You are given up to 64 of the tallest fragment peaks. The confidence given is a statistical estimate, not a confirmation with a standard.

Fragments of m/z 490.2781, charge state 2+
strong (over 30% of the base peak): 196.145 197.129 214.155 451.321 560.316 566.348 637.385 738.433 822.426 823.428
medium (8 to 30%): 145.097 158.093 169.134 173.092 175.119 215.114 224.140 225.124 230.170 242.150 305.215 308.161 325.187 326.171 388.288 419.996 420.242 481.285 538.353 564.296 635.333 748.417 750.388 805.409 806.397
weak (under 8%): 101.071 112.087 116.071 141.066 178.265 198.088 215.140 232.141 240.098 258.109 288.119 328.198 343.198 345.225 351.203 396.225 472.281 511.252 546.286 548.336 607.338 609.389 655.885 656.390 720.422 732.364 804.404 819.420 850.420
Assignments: {"560.316": "y(6)", "175.119": "y(1)", "635.333": "b(4)", "305.215": "cleaved tag", "564.296": "b(3)", "158.093": "y(1)-NH3", "748.417": "b(5)", "215.114": "y(2)-NH3", "420.242": "b(1)", "720.422": "a(5)", "328.198": "y(3)-NH3", "607.338": "a(4)", "112.087": "R-NH3 immonium", "232.141": "y(2)", "546.286": "b(3)-H2O", "345.225": "y(3)"}
Suggested sequence: (+304.21)-DGSALGR
How sure: 0.99
Runners-up: none close
Elemental formula: C34[13C]7H71N11[15N]2O14; Theoretical neutral mass: 978.5419 Da; Precursor mass error: -0.3 ppm; Share of listed intensity explained: 19%; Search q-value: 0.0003; Residues the ladder does not order: G2-S3

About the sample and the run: Sample origin: Mus musculus. The sample: material: heart. Digestion enzyme: trypsin. Instrument used: Orbitrap Fusion Lumos. Fragmentation used: HCD.